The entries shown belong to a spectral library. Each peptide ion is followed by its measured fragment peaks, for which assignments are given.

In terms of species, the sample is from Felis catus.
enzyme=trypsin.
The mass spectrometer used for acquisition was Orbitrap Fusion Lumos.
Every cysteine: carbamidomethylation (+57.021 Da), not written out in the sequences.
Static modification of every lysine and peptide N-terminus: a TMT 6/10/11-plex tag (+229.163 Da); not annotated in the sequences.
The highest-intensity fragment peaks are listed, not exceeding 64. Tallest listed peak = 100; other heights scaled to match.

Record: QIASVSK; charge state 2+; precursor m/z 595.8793
110.071 4
110.825 1
115.221 1
118.077 1
138.402 2
147.880 1
151.025 1
159.293 1
173.149 3
175.119 4
176.159 6
178.238 2
186.152 2
188.160 4
230.170 51 tag ion
241.242 1
247.197 4
300.306 2
313.244 2
330.234 20 a1
345.521 2
358.229 70 b1
376.276 16 y1
385.865 2
402.280 2
443.317 13 a2
454.288 2 b2-NH3
456.269 2
463.308 38 y2
471.313 40 b2
505.231 2
513.255 2
542.350 24 b3
562.376 13 y3
586.874 10 precursor-H2O^2
587.367 18 precursor-NH3^2
591.750 2
601.392 2
611.370 6 b4-H2O
629.382 27 b4
649.408 34 y4
675.402 2
682.448 2
700.455 6 a5
710.440 8 b5-H2O
720.445 61 y5
728.450 21 b5
815.482 8 b6
833.528 51 y6
855.397 5
874.503 2
943.575 3
944.563 4
961.586 24
1014.611 2
1015.605 5
1018.613 3
1032.624 100
1033.520 1
1034.513 2
1034.625 31
1036.631 60
1198.588 2
Chance of being right: 0.99

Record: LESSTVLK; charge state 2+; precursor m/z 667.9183
103.191 8
110.071 25
120.081 15
136.076 12
175.119 21
218.372 13
230.170 91 tag ion
315.260 25 a1
318.268 16
343.254 21 b1
376.276 56 y1
380.617 16
444.300 15 a2
472.297 37 b2
489.360 38 y2
561.319 15
588.429 20 y3
635.910 74
645.905 23
646.363 23 b4
652.912 16
658.913 20 precursor-H2O^2
747.408 43 b5
768.869 15
776.506 20 y5
777.384 18
828.469 18 b6-H2O
846.481 28 b6
863.539 39 y6
959.556 36 b7
992.585 47 y7
1034.501 29
1105.663 24
1176.707 27
1177.701 54
1178.698 75
1180.711 100
1295.460 17
Chance of being right: 0.99

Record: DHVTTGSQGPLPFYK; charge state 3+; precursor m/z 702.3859
110.071 14 immonium H
155.081 5 internal GP
175.118 3
178.241 4
183.149 8
217.133 12 internal PF-CO
230.170 20 tag ion
245.128 6 internal PF
341.690 4 b4^2
345.197 5 b1
374.203 6
376.276 25 y1
383.208 4 b5-H2O^2
392.234 12 y4^2
397.270 3
411.717 4 b6-H2O^2
420.725 7 b6^2
423.199 9
450.242 4
455.236 9 b7-H2O^2
463.746 4
472.752 8
482.255 16 b2
490.320 3
504.336 3
511.688 3
519.264 9 b8-H2O^2
534.782 3
539.267 4
539.339 35 y2
541.780 3
547.774 5 b9-H2O^2
548.271 9 b9-NH3^2
553.333 3 a3
556.781 21 b9^2
581.325 21 b3
596.301 5 b10-H2O^2
632.393 4
638.869 6
670.368 3
670.864 7
681.052 3
682.372 8 b4
686.408 25 y3
783.460 100 y4
792.521 3
795.455 12
840.440 9 b6
896.547 4 y5
909.461 8 b7-H2O
914.512 6
927.475 7 b7
974.059 3
981.533 11
993.598 7 y6
1027.532 4 a8
1037.526 4 b8-H2O
1050.613 5 y7
1055.531 9 b8
1112.556 18 b9
1322.695 6 b11
1719.211 3
1726.714 3
1746.316 3
Chance of being right: 0.99

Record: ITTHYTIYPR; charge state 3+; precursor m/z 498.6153
110.067 9
110.071 100 immonium H
120.081 19
136.076 48 immonium Y
158.092 18 y1-NH3
175.119 71 y1
178.238 30
230.170 79 tag ion
232.505 9
248.181 20
255.146 20 y2-NH3
257.161 9
263.191 18
272.171 11 y2
305.698 11
322.187 11
323.472 9
327.711 31
341.708 23 b4^2
343.255 12 b1
373.278 10
376.276 38
426.293 9 b2-H2O
432.346 10
441.491 9
444.302 26 b2
445.276 12
458.282 18
464.759 12 b6-H2O^2
465.287 19
466.288 50
466.772 12
473.331 25
476.286 20
489.303 11
501.326 17
517.354 15 a3
527.340 22 b3-H2O
545.351 71 b3
548.319 27 y4
601.656 9
605.336 12
606.325 12
607.629 9
621.348 28
649.368 85 y5
651.385 15
654.417 9 a4
668.423 11
682.411 17 b4
704.404 12
708.409 10
721.399 9
722.410 20
734.443 11
735.454 12
774.356 12
794.424 12 y6-H2O
812.431 59 y6
821.466 19
837.464 21
839.483 20
840.468 39
949.485 9 y7
Chance of being right: 0.99

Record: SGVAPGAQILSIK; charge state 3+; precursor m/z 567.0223
101.071 6 immonium Q
101.845 4
110.071 15
110.087 4
120.081 37
122.113 5
136.075 8
153.102 6
156.086 5
162.653 7
169.134 10
172.673 6
175.119 7
178.238 36
207.943 6
227.102 10
230.170 47 tag ion
248.180 8
267.736 7
296.161 7
323.135 9
349.705 12
354.177 20 internal PGAQ
356.145 12
366.220 8
367.230 29
376.276 65 y1
385.222 7
401.635 7
404.233 8
409.231 8
409.734 11
410.810 7
436.251 23
454.262 100
457.810 8
472.832 9
473.293 16 b3
473.331 12
489.359 13 y2
491.302 25
516.339 8 a4
537.335 10
539.303 24
539.351 43
543.328 9
544.330 74 b4
549.335 26
576.393 47 y3
604.388 18
620.367 10
620.869 16
660.352 15
689.475 24 y4
698.403 30 b6
707.116 8
769.443 22 b7
800.408 9
802.560 14 y5
897.499 46 b8
1091.197 8
1280.705 9
1544.103 8
Chance of being right: 0.99